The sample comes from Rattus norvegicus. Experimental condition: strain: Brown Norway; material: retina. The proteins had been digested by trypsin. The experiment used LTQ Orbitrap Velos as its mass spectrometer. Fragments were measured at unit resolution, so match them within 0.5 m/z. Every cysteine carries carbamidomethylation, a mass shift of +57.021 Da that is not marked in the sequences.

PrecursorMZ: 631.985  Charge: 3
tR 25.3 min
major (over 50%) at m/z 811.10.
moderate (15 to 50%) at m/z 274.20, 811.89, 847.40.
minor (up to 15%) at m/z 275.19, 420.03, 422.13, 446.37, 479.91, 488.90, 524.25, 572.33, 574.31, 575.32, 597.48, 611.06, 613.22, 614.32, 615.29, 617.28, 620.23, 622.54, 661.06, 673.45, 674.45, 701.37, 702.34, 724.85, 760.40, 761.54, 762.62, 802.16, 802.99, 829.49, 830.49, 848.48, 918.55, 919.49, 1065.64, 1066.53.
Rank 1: TRENAEKFASSVQGDVR, confident
Modifications: none
Elemental formula: C78H128N26O29
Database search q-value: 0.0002
From protein: Ketimine reductase mu-crystallin (Crym, Q9QYU4)
Protein positions: 169-185
Organism: Rattus norvegicus
Measured neutral mass: 1892.933 Da
Ion assignments: 274.20 (y(2) +VR), 446.37 (y(4) +GD), 574.31 (y(5) +Q), 673.45 (y(6) +V), 760.40 (y(7) +S), 847.40 (y(8) +S), 918.55 (y(9) +A), 1065.64 (y(10) +F), 597.48 (y(11)++ +K), 572.33 (b(5)), 701.37 (b(6) +E), 829.49 (b(7) +K), 488.90 (b(8)++ +F), 661.06 (b(12)++), 724.85 (b(13)++ +Q), 811.10 (b(15)++ +GD), 802.16 (b(15)-H2O++), 575.32 (y(5) M+1), 674.45 (y(6) M+1), 702.34 (b(6) M+1), 761.54 (y(7) M+1), 848.48 (y(8) M+1), 919.49 (y(9) M+1), 1066.53 (y(10) M+1)